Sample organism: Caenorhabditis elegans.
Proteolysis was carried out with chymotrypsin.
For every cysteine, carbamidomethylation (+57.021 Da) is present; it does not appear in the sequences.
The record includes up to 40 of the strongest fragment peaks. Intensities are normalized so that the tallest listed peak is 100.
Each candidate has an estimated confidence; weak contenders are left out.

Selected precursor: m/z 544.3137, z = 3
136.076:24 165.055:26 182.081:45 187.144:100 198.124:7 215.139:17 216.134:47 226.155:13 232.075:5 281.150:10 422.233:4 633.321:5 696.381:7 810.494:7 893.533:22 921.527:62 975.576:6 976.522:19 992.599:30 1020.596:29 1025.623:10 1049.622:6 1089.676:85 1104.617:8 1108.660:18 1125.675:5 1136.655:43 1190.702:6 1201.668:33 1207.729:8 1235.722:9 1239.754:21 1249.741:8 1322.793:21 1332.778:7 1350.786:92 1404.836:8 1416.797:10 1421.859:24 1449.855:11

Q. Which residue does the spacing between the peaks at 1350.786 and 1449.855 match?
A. The spacing comes out at 99.069. That corresponds to valine (V), residue mass 99.068.

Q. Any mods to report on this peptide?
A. Nope.

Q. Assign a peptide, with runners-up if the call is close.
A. TISKPKGSVRAPQVY, probability 0.99

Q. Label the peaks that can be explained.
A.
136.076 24 Y immonium
165.055 26 ?
182.081 45 y1
187.144 100 a2
198.124 7 int. SK-H2O
215.139 17 b2
216.134 47 int. SK
226.155 13 int. KP
232.075 5 ?
281.150 10 y2
422.233 4 ?
633.321 5 ?
696.381 7 ?
810.494 7 ?
893.533 22 ?
921.527 62 ?
975.576 6 ?
976.522 19 y9
992.599 30 ?
1020.596 29 ?
1025.623 10 ?
1049.622 6 ?
1089.676 85 ?
1104.617 8 y10
1108.660 18 ?
1125.675 5 b11
1136.655 43 ?
1190.702 6 ?
1201.668 33 y11
1207.729 8 ?
1235.722 9 ?
1239.754 21 ?
1249.741 8 ?
1322.793 21 a13
1332.778 7 b13-H2O
1350.786 92 b13
1404.836 8 ?
1416.797 10 y13
1421.859 24 a14
1449.855 11 b14

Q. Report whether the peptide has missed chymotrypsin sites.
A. No.

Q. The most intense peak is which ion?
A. m/z 187.144 is due to a2, that is, the first 2 residues (TI), charge 1+, minus CO.

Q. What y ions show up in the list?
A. y1, y2, y9, y10, y11 and y13.

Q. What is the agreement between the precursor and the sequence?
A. By calculation the m/z is 544.3140, which means an error of -0.6 ppm.